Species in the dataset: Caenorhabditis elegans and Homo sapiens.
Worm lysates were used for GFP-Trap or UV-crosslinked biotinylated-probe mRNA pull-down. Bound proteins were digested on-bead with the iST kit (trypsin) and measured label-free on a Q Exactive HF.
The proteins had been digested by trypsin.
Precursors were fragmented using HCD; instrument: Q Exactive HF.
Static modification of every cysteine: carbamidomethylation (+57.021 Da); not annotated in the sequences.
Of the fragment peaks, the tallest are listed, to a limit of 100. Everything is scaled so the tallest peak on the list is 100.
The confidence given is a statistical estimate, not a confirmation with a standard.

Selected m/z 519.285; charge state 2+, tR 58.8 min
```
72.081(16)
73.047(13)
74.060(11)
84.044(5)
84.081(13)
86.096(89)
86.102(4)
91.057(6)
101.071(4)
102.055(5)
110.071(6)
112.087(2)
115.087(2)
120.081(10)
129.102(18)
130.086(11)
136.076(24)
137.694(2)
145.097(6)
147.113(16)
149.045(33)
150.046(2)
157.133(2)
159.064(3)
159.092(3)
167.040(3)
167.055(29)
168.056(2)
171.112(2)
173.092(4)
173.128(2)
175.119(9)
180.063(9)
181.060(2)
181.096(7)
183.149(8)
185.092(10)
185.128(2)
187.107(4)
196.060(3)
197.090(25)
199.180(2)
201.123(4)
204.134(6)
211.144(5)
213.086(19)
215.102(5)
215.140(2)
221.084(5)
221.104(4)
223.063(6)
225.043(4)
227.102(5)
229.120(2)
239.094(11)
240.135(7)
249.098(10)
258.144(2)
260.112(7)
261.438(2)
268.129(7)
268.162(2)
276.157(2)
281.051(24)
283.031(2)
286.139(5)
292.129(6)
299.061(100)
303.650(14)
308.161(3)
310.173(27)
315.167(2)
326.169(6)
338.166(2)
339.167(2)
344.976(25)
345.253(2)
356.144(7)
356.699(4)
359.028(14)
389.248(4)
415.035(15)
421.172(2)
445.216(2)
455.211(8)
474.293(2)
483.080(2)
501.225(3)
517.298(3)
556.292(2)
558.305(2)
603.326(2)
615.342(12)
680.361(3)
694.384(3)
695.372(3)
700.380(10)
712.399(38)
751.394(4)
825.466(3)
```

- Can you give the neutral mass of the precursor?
  Multiplying (m/z − 1.00728) by 2 gives a neutral mass of 1036.555 Da.

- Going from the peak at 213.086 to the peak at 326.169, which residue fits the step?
  The spacing of 113.083 matches leucine or isoleucine (L/I), whose residue mass is 113.084.

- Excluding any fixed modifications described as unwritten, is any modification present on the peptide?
  No.

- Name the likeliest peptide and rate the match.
  * DPIPPELTR: high

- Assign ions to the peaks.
  175.119 [y1] | 389.248 [y3] | 615.342 [y5] | 712.399 [y6] | 356.699 [y6(2+)] | 825.466 [y7] | 213.086 [b2] | 326.169 [b3] | 694.384 [y6-H2O] | 695.372 [y6-NH3] | 308.161 [b3-H2O] | 185.092 [a2] | 74.060 [imm(T)] | 84.044 [imm(E-H2O)] | 86.096 [imm(L/I)] | 102.055 [imm(E)] | 112.087 [imm(R-NH3)]

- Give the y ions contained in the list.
  y1, y3, y5, y6 and y7.